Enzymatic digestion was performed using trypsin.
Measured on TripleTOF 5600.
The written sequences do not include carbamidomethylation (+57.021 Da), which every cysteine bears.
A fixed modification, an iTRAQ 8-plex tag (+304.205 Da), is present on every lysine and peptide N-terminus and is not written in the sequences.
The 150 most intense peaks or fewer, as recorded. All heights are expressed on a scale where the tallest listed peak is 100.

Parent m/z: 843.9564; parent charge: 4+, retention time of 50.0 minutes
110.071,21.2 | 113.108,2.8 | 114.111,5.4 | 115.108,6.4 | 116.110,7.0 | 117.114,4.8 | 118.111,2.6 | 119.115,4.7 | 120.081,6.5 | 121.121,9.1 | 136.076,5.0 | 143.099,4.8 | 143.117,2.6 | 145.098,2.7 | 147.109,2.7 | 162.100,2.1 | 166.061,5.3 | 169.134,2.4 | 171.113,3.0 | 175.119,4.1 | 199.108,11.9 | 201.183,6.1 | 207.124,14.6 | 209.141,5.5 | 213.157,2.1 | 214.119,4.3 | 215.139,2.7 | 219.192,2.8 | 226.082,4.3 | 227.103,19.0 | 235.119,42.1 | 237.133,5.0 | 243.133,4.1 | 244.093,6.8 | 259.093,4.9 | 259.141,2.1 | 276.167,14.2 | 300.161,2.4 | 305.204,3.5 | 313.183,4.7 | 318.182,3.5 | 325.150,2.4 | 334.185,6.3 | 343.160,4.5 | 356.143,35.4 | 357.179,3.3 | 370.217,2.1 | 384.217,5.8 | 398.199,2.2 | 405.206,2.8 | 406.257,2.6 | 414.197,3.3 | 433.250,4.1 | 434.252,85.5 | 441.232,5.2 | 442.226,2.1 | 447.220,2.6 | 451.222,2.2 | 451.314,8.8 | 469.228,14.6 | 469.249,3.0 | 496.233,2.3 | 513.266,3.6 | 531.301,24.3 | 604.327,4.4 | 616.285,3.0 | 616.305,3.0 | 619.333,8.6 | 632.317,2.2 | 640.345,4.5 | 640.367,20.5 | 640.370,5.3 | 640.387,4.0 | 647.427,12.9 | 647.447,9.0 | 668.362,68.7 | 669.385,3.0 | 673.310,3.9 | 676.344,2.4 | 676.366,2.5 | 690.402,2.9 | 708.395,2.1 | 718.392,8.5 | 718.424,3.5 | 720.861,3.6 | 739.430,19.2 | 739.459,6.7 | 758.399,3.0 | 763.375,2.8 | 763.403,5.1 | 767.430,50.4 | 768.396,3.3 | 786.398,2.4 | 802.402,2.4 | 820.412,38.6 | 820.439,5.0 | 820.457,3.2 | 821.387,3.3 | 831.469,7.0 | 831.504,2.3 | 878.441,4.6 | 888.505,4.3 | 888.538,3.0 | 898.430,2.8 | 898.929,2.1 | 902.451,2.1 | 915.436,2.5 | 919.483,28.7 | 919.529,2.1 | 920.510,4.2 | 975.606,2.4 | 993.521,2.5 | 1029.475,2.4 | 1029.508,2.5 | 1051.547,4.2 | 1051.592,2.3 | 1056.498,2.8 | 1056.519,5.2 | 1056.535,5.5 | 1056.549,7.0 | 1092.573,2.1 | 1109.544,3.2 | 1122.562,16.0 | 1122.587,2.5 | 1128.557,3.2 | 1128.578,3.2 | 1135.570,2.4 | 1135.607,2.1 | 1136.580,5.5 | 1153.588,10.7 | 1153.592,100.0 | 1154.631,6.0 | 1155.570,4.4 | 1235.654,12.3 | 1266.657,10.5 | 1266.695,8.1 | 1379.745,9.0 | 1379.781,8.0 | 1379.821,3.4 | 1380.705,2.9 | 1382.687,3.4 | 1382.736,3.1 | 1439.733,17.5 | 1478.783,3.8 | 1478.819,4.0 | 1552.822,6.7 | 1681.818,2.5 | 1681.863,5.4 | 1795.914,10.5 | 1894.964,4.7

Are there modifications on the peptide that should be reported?
No modification to report.

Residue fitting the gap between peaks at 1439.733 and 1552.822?
Gap 113.089: leucine or isoleucine (L/I), residue mass 113.084.

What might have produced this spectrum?
- EPHVPEELFGLENVVLLPHVGSATVETR (very high)

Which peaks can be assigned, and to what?
175.12 -> y1, 276.17 -> y2, 405.21 -> y3, 676.37 -> y6, 763.40 -> y7, 820.41 -> y8, 919.48 -> y9, 1056.55 -> y10, 1153.59 -> y11, 1266.70 -> y12, 1379.78 -> y13, 1478.82 -> y14, 434.25 -> b1, 531.30 -> b2, 668.36 -> b3, 767.43 -> b4, 384.22 -> b4^2+, 993.52 -> b6, 1122.56 -> b7, 1235.65 -> b8, 1382.74 -> b9, 1439.73 -> b10, 1552.82 -> b11, 1681.86 -> b12, 1795.91 -> b13, 1894.96 -> b14, 259.14 -> y2-17, 802.40 -> y8-18, 902.45 -> y9-17, 1135.57 -> y11-18, 1136.58 -> y11-17, 406.26 -> a1, 640.37 -> a3, 143.12 -> internal GL-28, 171.11 -> internal GL, 199.11 -> internal PE-28, 207.12 -> internal PH-28, 213.16 -> internal VL, 214.12 -> internal NV, 215.14 -> internal EL-28, 226.08 -> internal EN-18, 227.10 -> internal PE, 235.12 -> internal PH, 237.13 -> internal HV, 243.13 -> internal EL, 244.09 -> internal EN, 259.09 -> internal EE, 313.18 -> internal NVV, 318.18 -> internal LFG, 325.15 -> internal ENV-18, 334.19 -> internal PHV, 343.16 -> internal ENV, 356.14 -> internal PEE, 414.20 -> internal GLEN, 442.23 -> internal ENVV, 447.22 -> internal ELFG, 469.23 -> internal PEEL, 110.07 -> immonium H, 113.11 -> reporter ion, 114.11 -> reporter ion, 115.11 -> reporter ion, 116.11 -> reporter ion, 117.11 -> reporter ion, 118.11 -> reporter ion, 119.12 -> reporter ion, 121.12 -> reporter ion

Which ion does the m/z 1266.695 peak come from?
m/z 1266.695 is labelled y12, which refers to the last 12 residues (LPHVGSATVETR), charge 1+.